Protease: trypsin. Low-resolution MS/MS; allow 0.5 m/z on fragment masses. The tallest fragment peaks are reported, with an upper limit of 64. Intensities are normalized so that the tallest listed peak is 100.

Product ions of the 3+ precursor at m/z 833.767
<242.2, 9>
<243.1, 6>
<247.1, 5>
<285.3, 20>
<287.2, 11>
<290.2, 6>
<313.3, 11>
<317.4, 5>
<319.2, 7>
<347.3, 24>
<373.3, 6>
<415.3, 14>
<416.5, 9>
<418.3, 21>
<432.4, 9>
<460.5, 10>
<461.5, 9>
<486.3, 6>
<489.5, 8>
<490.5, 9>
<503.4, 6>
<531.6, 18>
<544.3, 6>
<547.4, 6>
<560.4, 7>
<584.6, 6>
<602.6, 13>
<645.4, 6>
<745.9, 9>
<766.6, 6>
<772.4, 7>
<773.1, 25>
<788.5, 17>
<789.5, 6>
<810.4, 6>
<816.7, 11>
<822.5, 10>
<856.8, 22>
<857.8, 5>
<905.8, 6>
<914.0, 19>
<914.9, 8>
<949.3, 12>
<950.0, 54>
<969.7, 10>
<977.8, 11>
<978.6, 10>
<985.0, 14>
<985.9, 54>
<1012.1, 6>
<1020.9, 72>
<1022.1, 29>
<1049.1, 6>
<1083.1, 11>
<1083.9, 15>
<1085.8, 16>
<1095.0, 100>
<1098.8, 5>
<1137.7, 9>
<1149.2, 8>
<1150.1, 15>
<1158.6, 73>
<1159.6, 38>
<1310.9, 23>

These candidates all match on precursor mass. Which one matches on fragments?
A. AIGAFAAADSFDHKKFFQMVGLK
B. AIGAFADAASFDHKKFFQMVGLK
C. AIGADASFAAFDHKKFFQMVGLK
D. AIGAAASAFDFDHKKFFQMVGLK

Answer: A, AIGAFAAADSFDHKKFFQMVGLK.

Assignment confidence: 0.99
Explained peaks:
- 1158.6: y(21)^2+
- 1020.9: y(18)^2+
- 856.8: y(14)^2+
- 285.3: a(4)
- 914.0: y(15)^2+
- 531.6: b(6)
- 788.5: b(9)
- 985.0: y(17)^2+
- 602.6: b(7)
- 313.3: b(4)
- 1083.1: b(20)-H2O^2+
- 822.5: y(7)
- 460.5: b(5)
- 969.7: y(8)
- 432.4: a(5)
- 242.2: b(3)
- 1137.7: b(12)
- 1149.2: y(21)-H2O^2+
- 810.4: y(22)^3+
- 789.5: b(9) isotope
- 547.4: y(5)
- 317.4: y(3)